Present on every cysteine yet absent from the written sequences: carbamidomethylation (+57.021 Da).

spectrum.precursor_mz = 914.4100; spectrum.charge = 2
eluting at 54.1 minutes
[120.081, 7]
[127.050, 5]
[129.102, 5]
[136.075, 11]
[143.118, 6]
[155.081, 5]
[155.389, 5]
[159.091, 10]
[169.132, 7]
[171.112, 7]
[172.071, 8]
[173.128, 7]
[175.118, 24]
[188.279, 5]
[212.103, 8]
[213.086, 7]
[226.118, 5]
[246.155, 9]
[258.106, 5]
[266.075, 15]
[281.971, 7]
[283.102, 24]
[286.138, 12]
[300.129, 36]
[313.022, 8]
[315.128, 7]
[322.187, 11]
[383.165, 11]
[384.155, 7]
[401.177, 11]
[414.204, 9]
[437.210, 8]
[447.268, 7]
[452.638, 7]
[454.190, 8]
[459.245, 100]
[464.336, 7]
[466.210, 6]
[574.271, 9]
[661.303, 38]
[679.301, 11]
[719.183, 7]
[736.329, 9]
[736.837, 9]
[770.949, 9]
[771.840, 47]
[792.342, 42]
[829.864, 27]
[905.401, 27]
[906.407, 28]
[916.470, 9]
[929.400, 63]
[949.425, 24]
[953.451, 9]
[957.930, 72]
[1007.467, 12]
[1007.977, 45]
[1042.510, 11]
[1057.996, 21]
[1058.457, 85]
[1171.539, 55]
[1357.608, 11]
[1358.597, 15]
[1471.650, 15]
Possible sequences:
1. GLDANWLEHMSDHFR (0.99)
Calculated mass: 1826.8159 Da; Share of listed intensity explained: 40%; Protein: Raftlin (RFTN1, Q14699); Order not shown by the fragments: G1-L2, W6-E8
Fragment annotation: 175.118 is y1 +R | 322.187 is y2 +F | 459.245 is y3 +H | 574.271 is y4 +D | 661.303 is y5 +S | 792.342 is y6 +M | 929.400 is y7 +H | 1357.608 is y10 +WLE | 679.301 is y10++ | 1471.650 is y11 +N | 736.329 is y11++ | 771.840 is y12++ +A | 171.112 is b2 +GL | 286.138 is b3 +D | 454.190 is b5-NH3 | 143.118 is a2 | 905.401 is precursor-H2O++ | 120.081 is immonium F | 159.091 is immonium W | 736.837 is y11++ iso1

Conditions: The analysed material came from Homo sapiens. MS2 fragmentation method: HCD.